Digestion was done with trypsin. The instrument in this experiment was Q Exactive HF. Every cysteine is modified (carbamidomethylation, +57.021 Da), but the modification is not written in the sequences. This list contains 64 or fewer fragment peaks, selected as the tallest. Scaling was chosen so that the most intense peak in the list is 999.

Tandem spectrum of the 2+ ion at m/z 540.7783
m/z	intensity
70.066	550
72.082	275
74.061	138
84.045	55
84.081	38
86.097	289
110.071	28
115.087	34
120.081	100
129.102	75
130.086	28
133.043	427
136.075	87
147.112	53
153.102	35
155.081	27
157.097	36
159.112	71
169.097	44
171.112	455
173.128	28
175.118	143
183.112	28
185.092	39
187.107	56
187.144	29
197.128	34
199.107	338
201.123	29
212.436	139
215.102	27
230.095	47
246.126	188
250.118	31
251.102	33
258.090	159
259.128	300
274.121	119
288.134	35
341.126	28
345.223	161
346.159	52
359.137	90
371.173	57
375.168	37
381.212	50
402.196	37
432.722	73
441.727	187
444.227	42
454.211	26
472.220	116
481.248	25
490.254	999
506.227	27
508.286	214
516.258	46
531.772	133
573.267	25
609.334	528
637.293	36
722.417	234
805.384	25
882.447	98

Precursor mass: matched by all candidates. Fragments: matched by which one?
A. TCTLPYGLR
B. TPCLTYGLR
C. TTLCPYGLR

Choice B (TPCLTYGLR). Matching b and y ions: 5 for A, 12 for B and 5 for C.

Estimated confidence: confident, 99%
Peak assignments:
- immonium P, 70.066
- a1, 74.061
- immonium L/I, 86.097
- immonium C(cam), 133.043
- immonium Y, 136.075
- a2, 171.112
- y1, 175.118
- b2, 199.107
- internal-PC-CO, 230.095
- internal-CL-CO, 246.126
- internal-PC, 258.090
- internal-CL, 274.121
- b3-H2O, 341.126
- y3, 345.223
- b3, 359.137
- internal-PCL, 371.173
- internal-CLT, 375.168
- y7-H2O^2+, 432.722
- y7^2+, 441.727
- a4, 444.227
- b4-H2O, 454.211
- b4, 472.220
- y8-H2O^2+, 481.248
- y8^2+, 490.254
- y4, 508.286
- precursor-H2O^2+, 531.772
- b5, 573.267
- y5, 609.334
- y6, 722.417
- y7, 882.447